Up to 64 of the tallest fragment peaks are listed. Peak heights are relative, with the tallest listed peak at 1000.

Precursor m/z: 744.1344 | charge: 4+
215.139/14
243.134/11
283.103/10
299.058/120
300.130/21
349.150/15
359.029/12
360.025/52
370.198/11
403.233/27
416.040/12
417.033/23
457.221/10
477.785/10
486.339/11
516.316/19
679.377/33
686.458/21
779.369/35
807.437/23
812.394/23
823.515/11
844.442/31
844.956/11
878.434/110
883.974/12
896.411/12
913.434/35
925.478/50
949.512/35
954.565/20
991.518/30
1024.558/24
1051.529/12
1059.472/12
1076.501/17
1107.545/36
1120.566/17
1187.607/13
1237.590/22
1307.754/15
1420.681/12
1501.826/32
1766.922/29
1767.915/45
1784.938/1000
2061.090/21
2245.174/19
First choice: LTNGNEVNAYIPGEGHNLQEHSIVLVR
How sure: high, 90%
Error: -0.7 ppm
Backbone bonds with an ion: 10 of 26
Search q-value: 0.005
From protein: Small ribosomal subunit protein uS12 (rpsL, A5FMY5)
Location: 57-83
Protein's organism: Flavobacterium johnsoniae
Residues the ladder does not order: L1-T2, N3-A9, G13-E14, G15-H16, N17-E20, S22-I23, V24-R27
Peak identities: 215.14 = b2, 349.15 = NAY internal, 486.34 = y4, 686.46 = y6, 823.52 = y7, 844.44 = y15 2+, 883.97 = y16-H2O 2+, 896.41 = b9-NH3, 913.43 = b9, 949.51 = y17 2+, 1059.47 = b10-NH3, 1076.50 = b10, 1307.75 = y11, 1501.83 = y13, 1766.92 = y16-H2O, 1767.92 = y16-NH3, 1784.94 = y16, 2061.09 = y18

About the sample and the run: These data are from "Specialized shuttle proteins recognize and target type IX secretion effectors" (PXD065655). Organism(s): Flavobacterium johnsoniae. Conditions of this sample: strain: CJ1827 (streptomycin-resistant derivative of ATCC 17061); material: cell lysate; medium: Casitone Yeast Extract (CYE); extract: anti-GFP co-immunoprecipitation after DSSO cross-linking. Digestion: trypsin. Acquisition instrument: Q Exactive Plus. Fragments with a clear isotope pattern were recalculated as singly charged ions.